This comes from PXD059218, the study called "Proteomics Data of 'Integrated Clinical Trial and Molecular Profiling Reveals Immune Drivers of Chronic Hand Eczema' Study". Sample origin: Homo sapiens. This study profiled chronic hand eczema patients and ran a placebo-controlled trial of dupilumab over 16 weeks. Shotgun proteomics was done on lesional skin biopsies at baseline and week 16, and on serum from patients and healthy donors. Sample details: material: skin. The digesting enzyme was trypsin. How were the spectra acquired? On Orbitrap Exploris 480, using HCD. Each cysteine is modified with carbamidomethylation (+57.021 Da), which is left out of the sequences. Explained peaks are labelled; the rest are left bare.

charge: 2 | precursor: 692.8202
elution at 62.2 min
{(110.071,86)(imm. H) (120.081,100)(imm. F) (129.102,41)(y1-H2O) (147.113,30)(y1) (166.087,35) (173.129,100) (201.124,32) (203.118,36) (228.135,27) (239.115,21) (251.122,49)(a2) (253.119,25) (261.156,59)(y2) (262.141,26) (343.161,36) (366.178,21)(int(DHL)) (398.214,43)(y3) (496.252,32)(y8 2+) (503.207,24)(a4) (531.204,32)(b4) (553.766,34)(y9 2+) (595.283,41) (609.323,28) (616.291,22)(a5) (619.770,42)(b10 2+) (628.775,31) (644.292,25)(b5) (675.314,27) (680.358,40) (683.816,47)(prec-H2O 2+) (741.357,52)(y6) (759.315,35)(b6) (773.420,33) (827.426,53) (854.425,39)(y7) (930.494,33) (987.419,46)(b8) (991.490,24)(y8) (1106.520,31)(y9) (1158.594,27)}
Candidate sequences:
#1 FMDHLDIDHNK, 99%
Theoretical neutral mass: 1383.6241 Da | Explained intensity: 58% | Protein match: Filaggrin (FLG, P20930) | Neutral mass: 1383.626 Da | Termini: one end was not made by the enzyme